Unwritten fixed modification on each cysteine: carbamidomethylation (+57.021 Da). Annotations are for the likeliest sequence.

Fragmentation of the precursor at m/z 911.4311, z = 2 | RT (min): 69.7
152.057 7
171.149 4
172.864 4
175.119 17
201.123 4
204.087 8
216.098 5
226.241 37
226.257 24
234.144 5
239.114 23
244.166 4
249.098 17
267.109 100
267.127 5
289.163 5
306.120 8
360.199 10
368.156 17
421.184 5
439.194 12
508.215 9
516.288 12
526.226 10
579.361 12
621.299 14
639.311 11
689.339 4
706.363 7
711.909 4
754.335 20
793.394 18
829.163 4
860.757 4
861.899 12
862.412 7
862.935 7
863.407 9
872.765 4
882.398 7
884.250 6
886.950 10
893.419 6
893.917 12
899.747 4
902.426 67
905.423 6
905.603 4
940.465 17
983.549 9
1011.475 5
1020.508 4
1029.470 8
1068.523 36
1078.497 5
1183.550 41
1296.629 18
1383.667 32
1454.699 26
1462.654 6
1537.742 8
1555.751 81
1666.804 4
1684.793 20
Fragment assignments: 175.119 -> y1, 289.163 -> y2, 360.199 -> y3, 516.288 -> y5, 706.363 -> y6, 793.394 -> y7, 940.465 -> y8, 1068.523 -> y9, 1183.550 -> y10, 1296.629 -> y11, 1383.667 -> y12, 1454.699 -> y13, 1555.751 -> y14, 1684.793 -> y15, 267.109 -> b2, 368.156 -> b3, 439.194 -> b4, 526.226 -> b5, 639.311 -> b6, 754.335 -> b7, 882.398 -> b8, 1029.470 -> b9, 1462.654 -> b13, 689.339 -> y6-NH3, 1537.742 -> y14-H2O, 249.098 -> b2-H2O, 421.184 -> b4-H2O, 508.215 -> b5-H2O, 621.299 -> b6-H2O, 239.114 -> a2, 902.426 -> p-H2O++, 201.123 -> SI internal
Putative IDs:
  HETASIDQFSW(kyn)GVANR	good
Precursor mass error: +1.9 ppm | Cleavages seen: 14 of 15 | Order not shown by the fragments: G12-V13

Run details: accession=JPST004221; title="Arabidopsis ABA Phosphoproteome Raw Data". The biological material was derived from Arabidopsis thaliana. The proteins were cleaved with trypsin. Precursors were fragmented using HCD; instrument: Q Exactive.